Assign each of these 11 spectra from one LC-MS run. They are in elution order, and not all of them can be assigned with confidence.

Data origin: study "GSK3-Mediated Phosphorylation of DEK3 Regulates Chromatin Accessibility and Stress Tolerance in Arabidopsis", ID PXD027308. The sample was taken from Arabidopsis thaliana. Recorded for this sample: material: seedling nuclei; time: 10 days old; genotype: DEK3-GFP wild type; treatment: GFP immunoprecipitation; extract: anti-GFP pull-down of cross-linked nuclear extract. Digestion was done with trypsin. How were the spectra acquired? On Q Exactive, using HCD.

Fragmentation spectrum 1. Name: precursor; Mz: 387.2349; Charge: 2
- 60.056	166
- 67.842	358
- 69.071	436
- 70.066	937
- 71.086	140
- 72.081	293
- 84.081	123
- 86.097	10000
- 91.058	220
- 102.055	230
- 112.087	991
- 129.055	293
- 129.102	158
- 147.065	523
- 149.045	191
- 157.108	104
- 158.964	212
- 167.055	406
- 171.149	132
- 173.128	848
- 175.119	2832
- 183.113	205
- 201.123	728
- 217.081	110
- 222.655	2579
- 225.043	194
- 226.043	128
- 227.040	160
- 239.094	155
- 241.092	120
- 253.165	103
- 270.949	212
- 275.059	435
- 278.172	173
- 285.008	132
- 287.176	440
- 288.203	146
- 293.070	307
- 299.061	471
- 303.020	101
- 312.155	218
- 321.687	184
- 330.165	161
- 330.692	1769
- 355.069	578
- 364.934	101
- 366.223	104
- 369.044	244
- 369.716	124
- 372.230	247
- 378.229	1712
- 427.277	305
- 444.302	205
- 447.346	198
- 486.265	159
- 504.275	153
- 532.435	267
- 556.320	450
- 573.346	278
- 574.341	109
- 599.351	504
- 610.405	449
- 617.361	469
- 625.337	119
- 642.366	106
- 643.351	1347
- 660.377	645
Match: KAATNIR
Conf.: 55%
Other contenders: something unlisted (45%)
Peaks accounted for: [(84.081, "immonium K-NH3"), (86.097, "immonium L/I"), (112.087, "immonium R-NH3"), (157.108, "y1-H2O"), (175.119, "y1"), (183.113, "b2-NH3"), (253.165, "b3-H2O"), (288.203, "y2"), (372.230, "b4"), (378.229, "parent-H2O^2"), (486.265, "b5"), (556.320, "y5-H2O"), (574.341, "y5"), (599.351, "b6")]

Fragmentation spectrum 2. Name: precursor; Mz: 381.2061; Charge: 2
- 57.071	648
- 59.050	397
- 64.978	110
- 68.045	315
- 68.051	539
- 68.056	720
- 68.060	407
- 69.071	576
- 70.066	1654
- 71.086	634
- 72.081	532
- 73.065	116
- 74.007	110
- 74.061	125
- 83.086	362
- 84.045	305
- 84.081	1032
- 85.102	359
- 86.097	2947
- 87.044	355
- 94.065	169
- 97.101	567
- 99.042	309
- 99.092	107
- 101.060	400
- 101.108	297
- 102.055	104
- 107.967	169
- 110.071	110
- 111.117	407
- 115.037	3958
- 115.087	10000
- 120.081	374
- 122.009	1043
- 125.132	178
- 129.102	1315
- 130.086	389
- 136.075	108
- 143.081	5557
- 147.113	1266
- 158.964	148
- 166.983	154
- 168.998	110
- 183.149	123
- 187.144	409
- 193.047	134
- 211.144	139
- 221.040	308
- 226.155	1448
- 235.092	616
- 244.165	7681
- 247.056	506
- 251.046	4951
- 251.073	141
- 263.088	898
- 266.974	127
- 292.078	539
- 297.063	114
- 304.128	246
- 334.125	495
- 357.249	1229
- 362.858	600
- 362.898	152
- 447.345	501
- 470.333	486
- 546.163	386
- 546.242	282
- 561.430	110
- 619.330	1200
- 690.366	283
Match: AAC[+45.9877]LLPK
Conf.: 90%
Taxon: Homo sapiens
Peaks accounted for: [(70.066, "immonium P"), (84.081, "immonium K-NH3"), (86.097, "immonium L/I"), (101.108, "immonium K"), (115.087, "a2"), (129.102, "y1-H2O"), (130.086, "y1-NH3"), (143.081, "b2"), (147.113, "y1"), (183.149, "internal-LP-CO"), (193.047, "internal-AC[+45.9877]-CO"), (211.144, "internal-LP"), (221.040, "internal-AC[+45.9877]"), (226.155, "y2-H2O"), (235.092, "internal-C[+45.9877]L-CO"), (244.165, "y2"), (263.088, "internal-C[+45.9877]L"), (292.078, "b3"), (334.125, "internal-AC[+45.9877]L"), (357.249, "y3"), (470.333, "y4"), (619.330, "y5"), (690.366, "y6")]

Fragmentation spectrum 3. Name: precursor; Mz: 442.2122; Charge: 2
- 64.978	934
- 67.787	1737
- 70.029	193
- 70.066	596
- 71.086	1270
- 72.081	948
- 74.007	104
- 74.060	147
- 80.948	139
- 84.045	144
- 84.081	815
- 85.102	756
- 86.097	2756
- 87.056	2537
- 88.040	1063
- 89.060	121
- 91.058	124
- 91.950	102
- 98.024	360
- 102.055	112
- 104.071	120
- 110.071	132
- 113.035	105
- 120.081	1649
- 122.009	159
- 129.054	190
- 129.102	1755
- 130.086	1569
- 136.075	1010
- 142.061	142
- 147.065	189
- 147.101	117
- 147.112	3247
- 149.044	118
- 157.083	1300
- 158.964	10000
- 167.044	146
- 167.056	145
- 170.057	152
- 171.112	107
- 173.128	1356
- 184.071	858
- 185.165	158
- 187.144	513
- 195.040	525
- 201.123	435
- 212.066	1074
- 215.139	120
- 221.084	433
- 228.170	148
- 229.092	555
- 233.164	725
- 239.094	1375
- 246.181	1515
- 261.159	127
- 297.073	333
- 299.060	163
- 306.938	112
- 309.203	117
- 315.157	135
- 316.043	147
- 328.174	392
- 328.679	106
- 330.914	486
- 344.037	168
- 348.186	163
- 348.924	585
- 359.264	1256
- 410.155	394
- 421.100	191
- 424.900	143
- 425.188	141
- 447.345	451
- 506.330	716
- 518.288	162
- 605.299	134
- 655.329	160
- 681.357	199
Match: NNC[+45.9877]FLVK
Conf.: 90%
Peaks accounted for: [(72.081, "immonium V"), (84.081, "immonium K-NH3"), (86.097, "immonium L/I"), (87.056, "a1"), (120.081, "immonium F"), (129.102, "y1-H2O"), (130.086, "y1-NH3"), (147.112, "y1"), (212.066, "b2-NH3"), (228.170, "y2-H2O"), (229.092, "b2"), (246.181, "y2"), (359.264, "y3"), (410.155, "internal-C[+45.9877]FL"), (506.330, "y4"), (655.329, "y5")]

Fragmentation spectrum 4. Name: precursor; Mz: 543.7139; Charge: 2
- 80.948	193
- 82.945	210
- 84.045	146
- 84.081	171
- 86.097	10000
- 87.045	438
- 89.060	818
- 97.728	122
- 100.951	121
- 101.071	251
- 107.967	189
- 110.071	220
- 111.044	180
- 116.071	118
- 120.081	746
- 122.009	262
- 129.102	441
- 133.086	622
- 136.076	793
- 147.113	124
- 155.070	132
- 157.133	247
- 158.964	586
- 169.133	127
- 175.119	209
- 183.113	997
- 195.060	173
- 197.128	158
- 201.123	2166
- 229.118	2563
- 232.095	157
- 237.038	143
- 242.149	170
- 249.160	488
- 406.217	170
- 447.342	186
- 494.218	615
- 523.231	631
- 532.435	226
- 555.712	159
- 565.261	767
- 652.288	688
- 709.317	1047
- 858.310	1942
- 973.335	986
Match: IDC[+45.9877]GSAC[+45.9877]VAR
Conf.: 90%
Peaks accounted for: [(86.097, "immonium L/I"), (175.119, "y1"), (201.123, "a2"), (229.118, "b2"), (494.218, "y4"), (565.261, "y5"), (652.288, "y6"), (709.317, "y7"), (858.310, "y8"), (973.335, "y9")]

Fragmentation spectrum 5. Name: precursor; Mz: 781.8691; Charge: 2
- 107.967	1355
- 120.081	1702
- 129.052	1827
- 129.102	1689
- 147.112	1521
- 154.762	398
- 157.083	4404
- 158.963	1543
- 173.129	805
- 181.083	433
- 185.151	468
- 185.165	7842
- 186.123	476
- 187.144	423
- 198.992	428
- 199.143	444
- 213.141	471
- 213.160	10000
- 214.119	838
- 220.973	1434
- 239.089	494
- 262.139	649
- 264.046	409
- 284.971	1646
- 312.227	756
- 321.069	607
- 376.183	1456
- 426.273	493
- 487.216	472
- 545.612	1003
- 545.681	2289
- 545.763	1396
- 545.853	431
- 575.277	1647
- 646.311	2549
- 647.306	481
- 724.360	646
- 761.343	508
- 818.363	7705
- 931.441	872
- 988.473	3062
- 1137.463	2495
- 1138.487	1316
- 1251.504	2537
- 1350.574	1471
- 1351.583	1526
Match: IVVNC[+45.9877]GIGDAAQNDK
Conf.: 90%
Taxon: Arabidopsis thaliana
Peaks accounted for: [(129.102, "y1-H2O"), (147.112, "y1"), (185.165, "a2"), (186.123, "internal-VN-CO"), (199.143, "internal-VV"), (213.160, "b2"), (214.119, "internal-VN"), (262.139, "y2"), (264.046, "internal-NC[+45.9877]"), (312.227, "b3"), (321.069, "internal-NC[+45.9877]G"), (376.183, "y3"), (426.273, "b4"), (487.216, "y4-NH3"), (575.277, "b5"), (646.311, "y6"), (761.343, "y7"), (818.363, "y8"), (931.441, "y9"), (988.473, "b10"), (1137.463, "y11"), (1251.504, "y12"), (1350.574, "y13"), (1351.583, "y13 isotope")]

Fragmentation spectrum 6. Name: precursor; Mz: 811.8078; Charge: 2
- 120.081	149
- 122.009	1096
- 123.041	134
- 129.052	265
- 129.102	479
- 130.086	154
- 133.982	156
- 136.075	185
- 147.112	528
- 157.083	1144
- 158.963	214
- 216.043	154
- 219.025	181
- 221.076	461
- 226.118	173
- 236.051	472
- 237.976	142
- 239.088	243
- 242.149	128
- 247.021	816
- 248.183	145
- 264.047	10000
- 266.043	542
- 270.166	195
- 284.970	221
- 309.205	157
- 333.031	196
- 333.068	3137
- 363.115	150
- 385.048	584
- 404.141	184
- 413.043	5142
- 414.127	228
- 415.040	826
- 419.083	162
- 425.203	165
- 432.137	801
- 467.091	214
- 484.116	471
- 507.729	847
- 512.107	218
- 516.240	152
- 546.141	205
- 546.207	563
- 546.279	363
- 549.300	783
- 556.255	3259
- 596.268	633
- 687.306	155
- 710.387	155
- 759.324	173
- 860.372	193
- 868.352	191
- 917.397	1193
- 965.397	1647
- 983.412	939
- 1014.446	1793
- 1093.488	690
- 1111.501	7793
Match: C[+45.9877]NC[+45.9877]VPPGTYGNYDK
Conf.: 90%
Peaks accounted for: [(122.009, "a1"), (129.102, "y1-H2O"), (130.086, "y1-NH3"), (136.075, "immonium Y"), (147.112, "y1"), (236.051, "a2"), (247.021, "b2-NH3"), (264.047, "b2"), (363.115, "internal-NC[+45.9877]V"), (385.048, "a3"), (413.043, "b3"), (425.203, "y3"), (484.116, "a4"), (507.729, "y9^2"), (512.107, "b4"), (516.240, "internal-PPGTY"), (556.255, "y10^2"), (596.268, "y5"), (759.324, "y6"), (860.372, "y7"), (917.397, "y8"), (1014.446, "y9"), (1093.488, "y10-H2O"), (1111.501, "y10")]

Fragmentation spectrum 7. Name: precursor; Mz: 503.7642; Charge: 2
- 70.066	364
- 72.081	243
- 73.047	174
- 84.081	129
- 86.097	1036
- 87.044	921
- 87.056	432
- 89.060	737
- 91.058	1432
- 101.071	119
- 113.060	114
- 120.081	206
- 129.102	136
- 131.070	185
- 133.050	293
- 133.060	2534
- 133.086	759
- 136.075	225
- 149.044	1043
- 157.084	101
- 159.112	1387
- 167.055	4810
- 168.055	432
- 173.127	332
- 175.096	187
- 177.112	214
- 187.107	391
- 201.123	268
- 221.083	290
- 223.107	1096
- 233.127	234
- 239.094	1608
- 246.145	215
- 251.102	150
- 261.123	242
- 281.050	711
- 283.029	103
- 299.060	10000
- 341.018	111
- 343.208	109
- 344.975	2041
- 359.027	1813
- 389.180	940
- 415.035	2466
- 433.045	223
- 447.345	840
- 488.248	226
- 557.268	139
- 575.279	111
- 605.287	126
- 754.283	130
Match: unknown

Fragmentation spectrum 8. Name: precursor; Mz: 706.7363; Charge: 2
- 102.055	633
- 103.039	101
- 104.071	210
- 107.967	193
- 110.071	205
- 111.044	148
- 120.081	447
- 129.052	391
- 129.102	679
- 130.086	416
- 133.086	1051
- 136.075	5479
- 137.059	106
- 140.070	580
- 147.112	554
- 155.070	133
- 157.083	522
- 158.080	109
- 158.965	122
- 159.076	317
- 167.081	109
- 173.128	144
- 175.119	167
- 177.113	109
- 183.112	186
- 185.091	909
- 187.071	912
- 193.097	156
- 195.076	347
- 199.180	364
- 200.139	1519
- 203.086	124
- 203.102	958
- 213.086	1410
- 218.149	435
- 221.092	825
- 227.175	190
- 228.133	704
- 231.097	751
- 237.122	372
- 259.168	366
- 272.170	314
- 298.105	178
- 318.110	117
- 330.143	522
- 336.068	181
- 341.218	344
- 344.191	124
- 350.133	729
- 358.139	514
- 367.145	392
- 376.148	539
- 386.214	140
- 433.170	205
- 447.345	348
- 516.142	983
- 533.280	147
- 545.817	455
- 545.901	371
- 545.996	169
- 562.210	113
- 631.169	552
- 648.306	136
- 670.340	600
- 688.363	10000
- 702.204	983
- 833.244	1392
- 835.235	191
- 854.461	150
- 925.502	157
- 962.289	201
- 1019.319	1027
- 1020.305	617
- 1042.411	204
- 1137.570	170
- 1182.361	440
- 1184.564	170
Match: ETYGEMADC[+45.9877]C[+45.9877]AK
Conf.: 90%
Taxon: Homo sapiens
Peaks accounted for: [(102.055, "a1"), (129.102, "y1-H2O"), (130.086, "y1-NH3"), (136.075, "immonium Y"), (147.112, "y1"), (200.139, "y2-H2O"), (203.102, "a2"), (213.086, "b2-H2O"), (218.149, "y2"), (231.097, "b2"), (318.110, "internal-GEM"), (336.068, "internal-ADC[+45.9877]"), (350.133, "internal-YGE"), (367.145, "y3"), (376.148, "b3-H2O"), (433.170, "b4-H2O"), (516.142, "y4"), (562.210, "b5-H2O"), (631.169, "y5"), (702.204, "y6"), (833.244, "y7"), (962.289, "y8"), (1182.361, "y10")]

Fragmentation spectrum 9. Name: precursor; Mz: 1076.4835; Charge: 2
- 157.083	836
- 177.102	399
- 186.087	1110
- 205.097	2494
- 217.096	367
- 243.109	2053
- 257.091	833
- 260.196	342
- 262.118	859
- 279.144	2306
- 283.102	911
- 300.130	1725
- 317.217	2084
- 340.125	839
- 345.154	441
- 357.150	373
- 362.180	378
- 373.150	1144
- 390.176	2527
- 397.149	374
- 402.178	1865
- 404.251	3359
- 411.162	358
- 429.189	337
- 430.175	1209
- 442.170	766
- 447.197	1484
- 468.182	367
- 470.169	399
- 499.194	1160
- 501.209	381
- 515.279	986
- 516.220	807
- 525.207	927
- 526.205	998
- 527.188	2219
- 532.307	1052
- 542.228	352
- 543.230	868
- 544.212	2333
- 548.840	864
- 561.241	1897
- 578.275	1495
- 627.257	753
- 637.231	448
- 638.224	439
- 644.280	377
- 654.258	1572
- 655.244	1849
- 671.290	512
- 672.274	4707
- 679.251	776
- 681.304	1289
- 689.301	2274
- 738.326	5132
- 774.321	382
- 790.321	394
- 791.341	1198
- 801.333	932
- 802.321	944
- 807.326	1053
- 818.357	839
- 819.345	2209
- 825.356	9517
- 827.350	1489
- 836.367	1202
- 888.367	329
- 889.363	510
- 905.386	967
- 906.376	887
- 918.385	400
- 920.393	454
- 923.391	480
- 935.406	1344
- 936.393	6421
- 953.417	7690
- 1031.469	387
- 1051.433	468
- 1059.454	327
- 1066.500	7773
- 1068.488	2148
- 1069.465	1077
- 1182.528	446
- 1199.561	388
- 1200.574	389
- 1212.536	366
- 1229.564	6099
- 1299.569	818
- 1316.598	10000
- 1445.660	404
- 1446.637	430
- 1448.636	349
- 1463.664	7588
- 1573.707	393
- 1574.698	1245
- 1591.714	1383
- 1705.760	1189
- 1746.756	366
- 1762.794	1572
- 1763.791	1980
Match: FGGQGNQFSYIQSGC[+45.9877]QSGIK
Conf.: 90%
Taxon: Homo sapiens
Peaks accounted for: [(177.102, "a2"), (186.087, "internal-GQ"), (205.097, "b2"), (243.109, "internal-NQ"), (260.196, "y2"), (262.118, "b3"), (300.130, "internal-QGN"), (317.217, "y3"), (357.150, "internal-GQGN"), (362.180, "a4"), (373.150, "b4-NH3"), (390.176, "b4"), (404.251, "y4"), (429.189, "b5-H2O"), (430.175, "b5-NH3"), (447.197, "b5"), (515.279, "y5-NH3"), (532.307, "y5"), (543.230, "b6-H2O"), (544.212, "b6-NH3"), (561.241, "b6"), (671.290, "b7-H2O"), (672.274, "b7-NH3"), (681.304, "y6"), (689.301, "b7"), (738.326, "y7"), (818.357, "b8-H2O"), (819.345, "b8-NH3"), (825.356, "y8"), (836.367, "b8"), (905.386, "b9-H2O"), (906.376, "b9-NH3"), (923.391, "b9"), (935.406, "y9-H2O"), (936.393, "y9-NH3"), (953.417, "y9"), (1066.500, "y10"), (1182.528, "b11-NH3"), (1212.536, "y11-NH3"), (1229.564, "y11"), (1299.569, "y12-NH3"), (1316.598, "y12"), (1445.660, "y13-H2O"), (1446.637, "y13-NH3"), (1463.664, "y13"), (1573.707, "y14-H2O"), (1574.698, "y14-NH3"), (1591.714, "y14"), (1705.760, "y15"), (1762.794, "y16"), (1763.791, "y16 isotope")]

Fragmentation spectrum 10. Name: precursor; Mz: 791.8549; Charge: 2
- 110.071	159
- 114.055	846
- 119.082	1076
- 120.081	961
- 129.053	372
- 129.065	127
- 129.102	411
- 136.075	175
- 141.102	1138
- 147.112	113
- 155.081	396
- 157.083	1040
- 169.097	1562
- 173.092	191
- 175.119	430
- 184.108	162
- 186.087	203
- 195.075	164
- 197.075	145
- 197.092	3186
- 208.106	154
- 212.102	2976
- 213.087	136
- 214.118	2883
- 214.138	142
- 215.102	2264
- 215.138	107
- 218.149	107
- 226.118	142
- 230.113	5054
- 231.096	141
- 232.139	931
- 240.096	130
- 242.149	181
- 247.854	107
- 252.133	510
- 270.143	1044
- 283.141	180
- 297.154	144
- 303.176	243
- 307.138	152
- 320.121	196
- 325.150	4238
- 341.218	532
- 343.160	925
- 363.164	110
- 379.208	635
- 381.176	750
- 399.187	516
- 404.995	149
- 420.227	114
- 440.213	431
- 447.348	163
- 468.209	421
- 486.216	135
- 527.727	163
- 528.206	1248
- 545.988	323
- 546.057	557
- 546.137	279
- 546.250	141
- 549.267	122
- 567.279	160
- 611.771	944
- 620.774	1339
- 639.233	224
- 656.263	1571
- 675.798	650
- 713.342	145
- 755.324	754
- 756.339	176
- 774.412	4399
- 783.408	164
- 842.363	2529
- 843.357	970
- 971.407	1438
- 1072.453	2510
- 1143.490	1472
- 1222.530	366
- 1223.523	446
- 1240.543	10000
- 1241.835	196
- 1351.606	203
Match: [+42.0106]-ATQPATESVQC[+45.9877]FGR
Conf.: 90%
Peaks accounted for: [(114.055, "b1"), (120.081, "immonium F"), (141.102, "internal-PA-CO"), (155.081, "internal-AT-H2O"), (169.097, "internal-PA"), (173.092, "internal-AT"), (175.119, "y1"), (197.092, "b2-H2O"), (212.102, "internal-TQ-H2O"), (213.087, "internal-TE-H2O"), (215.102, "b2"), (226.118, "internal-QP"), (230.113, "internal-TQ"), (231.096, "internal-TE"), (232.139, "y2"), (252.133, "internal-PAT-H2O"), (270.143, "internal-PAT"), (297.154, "internal-QPA"), (325.150, "b3-H2O"), (343.160, "b3"), (379.208, "y3"), (399.187, "internal-PATE"), (440.213, "b4"), (486.216, "internal-PATES"), (527.727, "y9-H2O^2"), (528.206, "y4"), (611.771, "y11-H2O^2"), (620.774, "y11^2"), (639.233, "y5-NH3"), (656.263, "y5"), (675.798, "y12-H2O^2"), (755.324, "y6"), (842.363, "y7"), (971.407, "y8"), (1072.453, "y9"), (1143.490, "y10"), (1222.530, "y11-H2O"), (1223.523, "y11-NH3"), (1240.543, "y11")]

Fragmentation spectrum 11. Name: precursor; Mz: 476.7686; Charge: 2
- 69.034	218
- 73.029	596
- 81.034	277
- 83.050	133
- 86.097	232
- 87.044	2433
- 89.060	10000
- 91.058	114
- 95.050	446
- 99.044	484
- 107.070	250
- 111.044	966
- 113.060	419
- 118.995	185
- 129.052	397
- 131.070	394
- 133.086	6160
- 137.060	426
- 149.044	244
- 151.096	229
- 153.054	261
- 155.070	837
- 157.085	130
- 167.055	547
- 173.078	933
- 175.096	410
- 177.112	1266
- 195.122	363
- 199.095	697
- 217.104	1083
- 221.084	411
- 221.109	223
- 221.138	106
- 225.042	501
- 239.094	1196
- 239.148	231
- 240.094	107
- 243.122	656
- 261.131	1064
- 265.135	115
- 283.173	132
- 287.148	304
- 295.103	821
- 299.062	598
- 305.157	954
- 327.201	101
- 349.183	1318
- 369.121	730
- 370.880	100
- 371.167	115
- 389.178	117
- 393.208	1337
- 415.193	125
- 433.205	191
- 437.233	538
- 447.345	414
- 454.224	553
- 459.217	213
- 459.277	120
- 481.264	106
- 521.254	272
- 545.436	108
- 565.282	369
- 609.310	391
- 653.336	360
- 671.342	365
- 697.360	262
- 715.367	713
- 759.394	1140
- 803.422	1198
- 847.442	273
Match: unassigned